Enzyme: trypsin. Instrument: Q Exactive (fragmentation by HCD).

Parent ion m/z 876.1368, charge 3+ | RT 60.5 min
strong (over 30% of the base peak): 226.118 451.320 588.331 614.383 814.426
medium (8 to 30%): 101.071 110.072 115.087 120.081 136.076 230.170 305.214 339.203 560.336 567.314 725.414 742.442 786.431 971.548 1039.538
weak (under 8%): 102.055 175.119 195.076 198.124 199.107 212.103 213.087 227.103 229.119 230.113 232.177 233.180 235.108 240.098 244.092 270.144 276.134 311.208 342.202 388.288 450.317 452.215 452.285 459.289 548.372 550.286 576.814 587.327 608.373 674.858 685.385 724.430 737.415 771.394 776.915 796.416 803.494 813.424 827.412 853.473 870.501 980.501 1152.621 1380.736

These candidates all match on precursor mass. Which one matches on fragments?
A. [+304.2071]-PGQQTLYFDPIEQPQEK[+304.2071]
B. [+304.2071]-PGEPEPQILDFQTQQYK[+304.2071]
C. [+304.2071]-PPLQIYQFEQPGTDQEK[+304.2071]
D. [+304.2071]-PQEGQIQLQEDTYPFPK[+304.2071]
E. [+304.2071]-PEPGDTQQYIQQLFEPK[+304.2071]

Candidate B. The number of matched b and y ions is 3 for A, 12 for B, 1 for C, 2 for D and 3 for E.

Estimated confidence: almost certain
Assigned peaks: 101.07 immonium Q, 102.06 immonium E, 120.08 immonium F, 136.08 immonium Y, 198.12 int. PQ-CO, 199.11 int. EP-CO, 212.10 int. QT-H2O, 226.12 int. PQ, 227.10 int. EP, 229.12 int. LD, 230.11 int. QT, 276.13 int. FQ, 305.21 cleaved tag, 339.20 int. PQI, 342.20 int. ILD, 451.32 y1, 452.22 int. PEPQ, 452.29 int. PQIL, 459.29 b2, 560.34 a3, 567.31 int. PQILD, 588.33 b3, 614.38 y2, 685.39 b4, 724.43 y3-H2O, 725.41 y3-NH3, 742.44 y3, 786.43 a5, 796.42 b5-H2O, 814.43 b5, 853.47 y4-NH3, 870.50 y4, 971.55 y5, 1039.54 b7, 1152.62 b8, 1380.74 b10